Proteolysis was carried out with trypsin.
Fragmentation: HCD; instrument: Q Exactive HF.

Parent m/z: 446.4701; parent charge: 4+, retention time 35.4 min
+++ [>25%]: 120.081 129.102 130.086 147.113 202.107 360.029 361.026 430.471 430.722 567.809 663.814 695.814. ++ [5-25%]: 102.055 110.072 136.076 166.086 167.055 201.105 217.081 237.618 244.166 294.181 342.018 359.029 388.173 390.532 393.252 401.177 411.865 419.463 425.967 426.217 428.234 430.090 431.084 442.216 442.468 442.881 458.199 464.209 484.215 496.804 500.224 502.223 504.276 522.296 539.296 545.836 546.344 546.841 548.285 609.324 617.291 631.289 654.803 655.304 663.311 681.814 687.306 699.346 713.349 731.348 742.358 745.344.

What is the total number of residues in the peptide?
Number of residues: 14.

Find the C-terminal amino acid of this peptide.
Lysine, K.

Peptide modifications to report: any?
Yes, it has oxidation on M5.

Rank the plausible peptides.
DRETM(+15.99)GHRYVEVFK (high, 99%)

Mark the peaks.
147.11 y1, 294.18 y2, 393.25 y3, 522.30 y4, 539.30 y8^2, 567.81 y9^2, 401.18 b3, 502.22 b4, 500.22 b8^2, 388.17 b9^3, 631.29 b10^2, 695.81 b11^2, 464.21 b11^3, 745.34 b12^2, 129.10 y1-H2O, 130.09 y1-NH3, 504.28 y4-H2O, 484.22 b4-H2O, 687.31 b11-NH3^2, 430.47 precursor-CH4SO^4, 442.22 precursor-NH3^4, 548.29 internal-RYVE, 102.06 immonium E, 110.07 immonium H, 120.08 immonium F, 136.08 immonium Y, 430.72 precursor-CH4SO^4 isotope, 442.47 precursor-NH3^4 isotope

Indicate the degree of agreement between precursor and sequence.
The calculated m/z comes out at 446.4703, for an error of -0.3 ppm.

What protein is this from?
Heterogeneous nuclear ribonucleoprotein H (Hnrnph1, O35737), residues 74 to 87; number of other genes with the same peptide: 1.